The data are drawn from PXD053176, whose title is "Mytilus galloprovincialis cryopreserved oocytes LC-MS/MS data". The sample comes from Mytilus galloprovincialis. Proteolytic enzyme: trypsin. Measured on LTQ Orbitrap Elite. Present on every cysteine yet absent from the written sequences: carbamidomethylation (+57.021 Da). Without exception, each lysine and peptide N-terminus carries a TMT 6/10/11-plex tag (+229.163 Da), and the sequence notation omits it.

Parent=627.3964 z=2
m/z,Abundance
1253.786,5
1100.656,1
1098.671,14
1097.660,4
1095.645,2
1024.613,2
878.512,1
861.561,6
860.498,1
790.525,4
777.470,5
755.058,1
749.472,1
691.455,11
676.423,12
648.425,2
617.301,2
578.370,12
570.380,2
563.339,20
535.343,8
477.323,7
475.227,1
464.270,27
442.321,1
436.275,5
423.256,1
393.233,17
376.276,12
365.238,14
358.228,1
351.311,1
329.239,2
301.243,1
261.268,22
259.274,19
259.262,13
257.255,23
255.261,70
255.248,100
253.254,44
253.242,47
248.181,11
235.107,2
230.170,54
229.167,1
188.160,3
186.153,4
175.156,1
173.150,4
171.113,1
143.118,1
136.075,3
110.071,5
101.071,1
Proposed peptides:
1. YAVLTTK - 0.99
Mods: only the fixed ones; Theoretical neutral mass: 1252.7797 Da; Matched intensity: 35%; Cleavages seen: 6 of 6; Taxon: Mytilus galloprovincialis; Measured neutral mass: 1252.778 Da
Annotation: {"136.075": "imm. Y", "230.170": "whole tag", "365.238": "a1", "376.276": "y1", "393.233": "b1", "436.275": "a2", "464.270": "b2", "477.323": "y2", "535.343": "a3", "563.339": "b3", "578.370": "y3", "648.425": "a4", "676.423": "b4", "691.455": "y4", "749.472": "a5", "777.470": "b5", "790.525": "y5", "861.561": "y6", "878.512": "b6", "1253.786": "prec"}